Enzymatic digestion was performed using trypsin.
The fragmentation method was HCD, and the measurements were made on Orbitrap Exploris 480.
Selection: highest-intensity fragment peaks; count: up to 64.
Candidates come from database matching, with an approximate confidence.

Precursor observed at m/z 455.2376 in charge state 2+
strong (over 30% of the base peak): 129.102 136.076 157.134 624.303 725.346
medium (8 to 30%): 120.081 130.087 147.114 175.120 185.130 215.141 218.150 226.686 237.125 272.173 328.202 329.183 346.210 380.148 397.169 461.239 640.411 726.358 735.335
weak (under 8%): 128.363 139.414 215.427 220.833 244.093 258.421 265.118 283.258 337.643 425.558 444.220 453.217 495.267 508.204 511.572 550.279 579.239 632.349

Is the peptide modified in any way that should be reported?
Nope.

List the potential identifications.
ALTYDQAK - very high

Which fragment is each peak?
147.114: y1; 218.150: y2; 346.210: y3; 461.239: y4; 624.303: y5; 725.346: y6; 185.130: b2; 129.102: y1-H2O; 130.087: y1-NH3; 328.202: y3-H2O; 329.183: y3-NH3; 157.134: a2; 215.141: internal LT; 237.125: internal TY-CO; 244.093: internal DQ; 265.118: internal TY; 380.148: internal TYD; 508.204: internal TYDQ; 136.076: immonium Y

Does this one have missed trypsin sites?
Missed sites: 0.

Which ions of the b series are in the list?
b2.

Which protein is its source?
Replication factor C subunit 1 (RFC1, P35251), residues 827 to 834.

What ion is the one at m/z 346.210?
m/z 346.210 corresponds to y3, i.e. the last 3 residues (QAK), charge 1+.